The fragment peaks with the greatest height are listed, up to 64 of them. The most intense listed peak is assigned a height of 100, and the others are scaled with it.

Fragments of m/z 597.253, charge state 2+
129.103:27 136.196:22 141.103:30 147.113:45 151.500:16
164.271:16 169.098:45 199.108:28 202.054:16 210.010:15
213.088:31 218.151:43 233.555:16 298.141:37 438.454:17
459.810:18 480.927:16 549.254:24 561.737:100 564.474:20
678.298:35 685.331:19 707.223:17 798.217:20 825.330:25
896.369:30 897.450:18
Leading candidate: APEAM[+15.9949]ETDDAK
Estimated confidence: firm, 99%
Molecular formula: C47H76N12O22S; Explained intensity: 59%; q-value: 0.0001; Source protein: BMA-HSP-110 (bma-hsp-110, A0A0K0IYH1); Protein positions: 515-525; Taxon: Brugia malayi; Order not shown by the fragments: T7-D9
What each peak is: 129.10 y1-H2O, 141.10 a2, 147.11 y1, 169.10 b2, 218.15 y2, 298.14 b3, 549.25 y5, 561.74 y10++, 678.30 y6, 825.33 y7, 896.37 y8

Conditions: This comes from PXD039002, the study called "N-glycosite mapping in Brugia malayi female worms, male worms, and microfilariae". Material from Brugia malayi was analysed. Experimental condition: material: whole worms; time: adult male; treatment: PNGase F deglycosylation in 18O water; extract: total tryptic peptides (no enrichment). Digestion: trypsin. Instrument of acquisition: Q Exactive.